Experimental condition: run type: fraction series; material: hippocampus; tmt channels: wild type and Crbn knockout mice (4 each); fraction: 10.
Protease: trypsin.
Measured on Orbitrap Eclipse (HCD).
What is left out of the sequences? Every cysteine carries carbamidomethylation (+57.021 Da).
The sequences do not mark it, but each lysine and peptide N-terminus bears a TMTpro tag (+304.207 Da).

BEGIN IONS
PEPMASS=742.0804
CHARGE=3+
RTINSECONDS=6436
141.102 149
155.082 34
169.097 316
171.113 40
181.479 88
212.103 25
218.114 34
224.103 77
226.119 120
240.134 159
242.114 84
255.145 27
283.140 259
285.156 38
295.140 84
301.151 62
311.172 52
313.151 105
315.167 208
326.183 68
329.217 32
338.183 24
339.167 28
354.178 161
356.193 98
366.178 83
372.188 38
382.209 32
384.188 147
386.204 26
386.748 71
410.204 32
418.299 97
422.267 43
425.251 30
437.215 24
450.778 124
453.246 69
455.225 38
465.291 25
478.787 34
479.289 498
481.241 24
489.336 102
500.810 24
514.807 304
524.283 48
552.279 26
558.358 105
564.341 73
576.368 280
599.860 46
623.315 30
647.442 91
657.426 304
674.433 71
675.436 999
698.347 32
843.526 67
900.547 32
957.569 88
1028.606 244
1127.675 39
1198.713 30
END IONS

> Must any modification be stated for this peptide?
Nope.

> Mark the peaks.
218.114 y3, 224.103 internal-PGS-H2O, 226.119 internal-PAG, 240.134 internal-AAP, 242.114 internal-PGS, 283.140 internal-PAGG, 285.156 internal-GGAV, 311.172 internal-AAPA, 313.151 internal-APGS, 315.167 y4, 354.178 internal-PAGGA, 384.188 internal-PGSAA, 386.204 y5, 418.299 b1, 453.246 internal-PAGGAV, 481.241 internal-PGSAAP, 489.336 b2, 558.358 b3-H2O, 576.368 b3, 647.442 a4, 657.426 b4-H2O, 675.436 b4, 698.347 y9, 843.526 b6, 900.547 b7, 957.569 b8, 1028.606 b9, 1127.675 b10, 1198.713 b11

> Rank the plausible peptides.
LASVPAGGAVAVSAAPGSAAPAAG - 99%